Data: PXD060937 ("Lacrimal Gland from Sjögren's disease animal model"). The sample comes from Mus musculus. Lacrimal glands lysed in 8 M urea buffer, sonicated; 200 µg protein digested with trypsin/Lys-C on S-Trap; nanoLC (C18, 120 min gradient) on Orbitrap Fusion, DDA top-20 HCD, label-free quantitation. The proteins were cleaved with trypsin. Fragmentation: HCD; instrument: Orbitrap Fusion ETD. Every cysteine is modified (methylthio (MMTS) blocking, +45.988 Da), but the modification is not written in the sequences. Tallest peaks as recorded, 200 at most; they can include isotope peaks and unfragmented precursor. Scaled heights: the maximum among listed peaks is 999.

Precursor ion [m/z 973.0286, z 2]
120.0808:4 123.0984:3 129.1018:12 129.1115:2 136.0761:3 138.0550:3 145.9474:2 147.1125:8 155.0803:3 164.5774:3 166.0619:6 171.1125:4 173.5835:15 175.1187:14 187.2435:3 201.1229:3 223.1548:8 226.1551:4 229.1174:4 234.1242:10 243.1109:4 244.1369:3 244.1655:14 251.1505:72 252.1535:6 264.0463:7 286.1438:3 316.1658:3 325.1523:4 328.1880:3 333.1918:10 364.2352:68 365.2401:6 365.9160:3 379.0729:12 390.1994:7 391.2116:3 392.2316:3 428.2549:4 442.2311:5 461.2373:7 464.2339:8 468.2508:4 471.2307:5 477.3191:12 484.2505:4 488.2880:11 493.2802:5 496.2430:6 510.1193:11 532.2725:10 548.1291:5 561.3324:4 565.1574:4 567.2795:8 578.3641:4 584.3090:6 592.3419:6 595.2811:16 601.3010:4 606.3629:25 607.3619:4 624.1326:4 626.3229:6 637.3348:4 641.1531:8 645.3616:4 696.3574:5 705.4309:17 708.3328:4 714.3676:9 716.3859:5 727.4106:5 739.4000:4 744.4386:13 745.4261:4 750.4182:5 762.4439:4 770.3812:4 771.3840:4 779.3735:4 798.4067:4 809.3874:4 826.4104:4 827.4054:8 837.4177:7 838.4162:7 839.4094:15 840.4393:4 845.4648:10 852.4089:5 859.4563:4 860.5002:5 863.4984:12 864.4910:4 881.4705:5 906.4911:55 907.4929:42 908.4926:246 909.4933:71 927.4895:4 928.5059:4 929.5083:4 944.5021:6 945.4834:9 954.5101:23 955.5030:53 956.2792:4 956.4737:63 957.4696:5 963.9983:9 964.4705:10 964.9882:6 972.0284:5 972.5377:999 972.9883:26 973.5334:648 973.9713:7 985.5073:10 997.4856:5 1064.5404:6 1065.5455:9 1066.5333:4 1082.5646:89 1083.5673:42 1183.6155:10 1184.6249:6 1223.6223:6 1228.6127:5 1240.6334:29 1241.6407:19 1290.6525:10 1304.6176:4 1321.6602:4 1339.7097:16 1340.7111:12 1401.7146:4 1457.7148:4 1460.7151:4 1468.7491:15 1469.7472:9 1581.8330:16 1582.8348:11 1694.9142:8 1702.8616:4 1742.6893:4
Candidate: LHIIEVGTPPTGNQPFPK - 0.99
Calculated monoisotopic mass: 1944.0469 Da | Precursor error: -2.2 ppm | Backbone bonds with an ion: 11 of 17 | Observed mass: 1944.043 Da | Order not fixed by the main ion series: L1-H2, P10-Q14, P15-F16
Ions assigned: 147.1125: y1 | 244.1655: y2 | 488.2880: y4 | 985.5073: y9 | 1082.5646: y10 | 1183.6155: y11 | 1240.6334: y12 | 1339.7097: y13 | 1468.7491: y14 | 1581.8330: y15 | 1694.9142: y16 | 251.1505: b2 | 364.2352: b3 | 477.3191: b4 | 606.3629: b5 | 705.4309: b6 | 762.4439: b7 | 863.4984: b8 | 129.1018: y1-H2O | 226.1551: y2-H2O | 770.3812: y7-NH3 | 484.2505: y9-H2O++ | 1065.5455: y10-NH3 | 744.4386: b7-H2O | 223.1548: a2 | 578.3641: a5 | 493.2802: int. HIIE | 595.2811: int. PPTGNQ | 120.0808: Imm-F | 252.1535: b2 isotope | 365.2401: b3 isotope | 607.3619: b5 isotope | 771.3840: y7-NH3 isotope | 1083.5673: y10 isotope | 1184.6249: y11 isotope | 1241.6407: y12 isotope | 1340.7111: y13 isotope | 1469.7472: y14 isotope | 1582.8348: y15 isotope